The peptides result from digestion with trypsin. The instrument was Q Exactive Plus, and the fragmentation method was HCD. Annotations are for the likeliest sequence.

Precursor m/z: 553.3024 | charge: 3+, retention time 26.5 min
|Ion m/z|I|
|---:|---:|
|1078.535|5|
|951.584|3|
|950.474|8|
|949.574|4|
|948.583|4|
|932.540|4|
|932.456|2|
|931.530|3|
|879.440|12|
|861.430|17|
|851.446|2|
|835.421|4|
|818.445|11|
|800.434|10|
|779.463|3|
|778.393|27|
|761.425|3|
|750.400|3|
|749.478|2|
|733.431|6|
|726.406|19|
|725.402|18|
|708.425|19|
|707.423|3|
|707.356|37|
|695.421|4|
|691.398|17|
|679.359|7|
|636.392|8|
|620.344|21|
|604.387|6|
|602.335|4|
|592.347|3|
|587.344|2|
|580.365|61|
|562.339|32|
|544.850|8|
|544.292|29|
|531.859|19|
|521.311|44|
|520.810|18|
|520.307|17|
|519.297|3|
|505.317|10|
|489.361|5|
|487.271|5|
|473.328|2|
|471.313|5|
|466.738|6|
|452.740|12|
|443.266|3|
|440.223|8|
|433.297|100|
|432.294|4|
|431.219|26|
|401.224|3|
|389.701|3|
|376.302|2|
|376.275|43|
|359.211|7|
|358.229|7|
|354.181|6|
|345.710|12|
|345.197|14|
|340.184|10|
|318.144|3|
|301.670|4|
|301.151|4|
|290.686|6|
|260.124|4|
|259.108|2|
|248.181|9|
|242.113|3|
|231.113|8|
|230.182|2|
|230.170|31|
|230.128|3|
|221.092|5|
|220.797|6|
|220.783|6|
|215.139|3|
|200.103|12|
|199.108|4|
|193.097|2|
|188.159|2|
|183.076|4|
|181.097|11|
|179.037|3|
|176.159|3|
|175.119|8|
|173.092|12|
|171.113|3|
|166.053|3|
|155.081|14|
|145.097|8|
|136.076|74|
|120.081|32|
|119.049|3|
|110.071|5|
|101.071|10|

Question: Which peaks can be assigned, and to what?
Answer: y1 +K(tmt) at 376.275, y2 +G at 433.297, y3 +F at 580.365, y3++ at 290.686, y4 +Q at 708.425, y5 +A at 779.463, b1 +(tmt)-E at 359.211, b2 +Q at 487.271, b3 +G at 544.292, b4 +Y at 707.356, b5 +A at 778.393, b6 +T at 879.440, b7 +A at 950.474, b8 +Q at 1078.535, y4-NH3 at 691.398, b6-H2O at 861.430, a4 at 679.359, a5 at 750.400, a6 at 851.446, int(AT-CO) at 145.097, int(AT-H2O) at 155.081, int(AT) at 173.092, int(GY-CO) at 193.097, int(AQ) at 200.103, int(GY) at 221.092, int(TAQ) at 301.151, imm. Q at 101.071, imm. F at 120.081, imm. Y at 136.076, cleaved tag at 230.170

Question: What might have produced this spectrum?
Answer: (tmt)-EQGYATAQFGK(tmt)
ID confidence: 99%

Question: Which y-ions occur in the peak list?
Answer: y1, y2, y3, y4 and y5.

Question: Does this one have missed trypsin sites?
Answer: The peptide contains none.